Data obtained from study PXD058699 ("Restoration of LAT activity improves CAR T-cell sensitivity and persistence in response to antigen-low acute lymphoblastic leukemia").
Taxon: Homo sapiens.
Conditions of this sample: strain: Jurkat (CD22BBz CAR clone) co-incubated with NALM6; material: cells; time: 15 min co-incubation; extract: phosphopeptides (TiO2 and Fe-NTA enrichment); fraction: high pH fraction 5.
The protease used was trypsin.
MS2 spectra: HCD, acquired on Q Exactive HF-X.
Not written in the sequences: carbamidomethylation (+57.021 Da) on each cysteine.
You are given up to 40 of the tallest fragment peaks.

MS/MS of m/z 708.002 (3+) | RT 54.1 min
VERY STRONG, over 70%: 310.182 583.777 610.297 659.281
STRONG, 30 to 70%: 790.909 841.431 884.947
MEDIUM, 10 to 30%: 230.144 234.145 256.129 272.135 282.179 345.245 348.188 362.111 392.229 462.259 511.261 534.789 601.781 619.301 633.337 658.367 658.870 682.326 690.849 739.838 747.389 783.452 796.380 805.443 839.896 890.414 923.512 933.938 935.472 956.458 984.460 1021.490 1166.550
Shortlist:
1) GPTSTSIDNIDGT(+79.97)PVR(+6.02)DER(+6.02) (0.99)
PTMs: phosphorylation on T13, a heavy SILAC label on R16 and a heavy SILAC label on R19
Chemical formula: C70[13C]12H137N26O37P
Calculated mass: 2120.9778 Da
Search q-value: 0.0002
Neutral mass: 2120.984 Da
Fragment ions: 256.129 b3+; 310.182 y2+; 392.229 y6++; 462.259 y8-H3PO4++; 633.337 y11-H3PO4++; 682.326 y11++; 690.849 y12-H3PO4++; 739.838 y12++; 747.389 y13-H3PO4++; 783.452 y6+; 790.909 y14-H3PO4++; 796.380 y13++; 839.896 y14++; 841.431 y15-H3PO4++; 884.947 y16-H3PO4++; 890.414 y15++; 923.512 y8-H3PO4+; 933.938 y16++; 935.472 y17-H3PO4++; 984.460 y17++; 1021.490 y8+